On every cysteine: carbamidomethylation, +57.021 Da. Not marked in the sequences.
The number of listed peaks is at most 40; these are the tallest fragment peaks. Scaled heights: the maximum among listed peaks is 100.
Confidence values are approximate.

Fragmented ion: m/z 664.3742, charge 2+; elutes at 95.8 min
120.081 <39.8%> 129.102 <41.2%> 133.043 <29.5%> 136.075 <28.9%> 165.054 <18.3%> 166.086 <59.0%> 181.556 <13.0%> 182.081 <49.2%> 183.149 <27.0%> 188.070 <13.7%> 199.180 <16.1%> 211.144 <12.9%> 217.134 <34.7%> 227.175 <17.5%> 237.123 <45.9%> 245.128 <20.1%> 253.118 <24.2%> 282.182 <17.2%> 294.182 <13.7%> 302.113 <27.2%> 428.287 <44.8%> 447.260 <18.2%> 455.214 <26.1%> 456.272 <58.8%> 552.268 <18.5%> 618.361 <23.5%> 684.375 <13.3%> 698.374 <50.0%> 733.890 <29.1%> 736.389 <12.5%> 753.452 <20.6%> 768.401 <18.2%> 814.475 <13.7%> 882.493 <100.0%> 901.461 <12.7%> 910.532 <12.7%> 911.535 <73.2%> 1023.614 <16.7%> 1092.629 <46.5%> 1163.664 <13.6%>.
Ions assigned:
120.081: imm F
166.086: y(1)
294.182: y(2)
456.272: y(9)++
618.361: y(6)
814.475: y(8)
911.535: y(9)
ID: TAPFPPVGAPVKF (prob. 90%)
Modifications: none | Intensity explained: 24% | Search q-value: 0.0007 | Source protein: Collagen alpha-1(VIII) chain (COL8A1, P27658) | Position in protein: 623-635 | Species: Homo sapiens | Order taken from the database: T1-F4, P6-V7, G8-V11

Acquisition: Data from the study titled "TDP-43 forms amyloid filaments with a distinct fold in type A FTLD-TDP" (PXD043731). Sample species: Homo sapiens. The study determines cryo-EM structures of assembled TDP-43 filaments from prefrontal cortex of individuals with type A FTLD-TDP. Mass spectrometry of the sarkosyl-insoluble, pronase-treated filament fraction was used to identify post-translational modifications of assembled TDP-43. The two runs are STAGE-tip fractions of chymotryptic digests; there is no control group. The proteins had been digested by chymotrypsin. Note that the data were acquired on Orbitrap Eclipse with HCD fragmentation.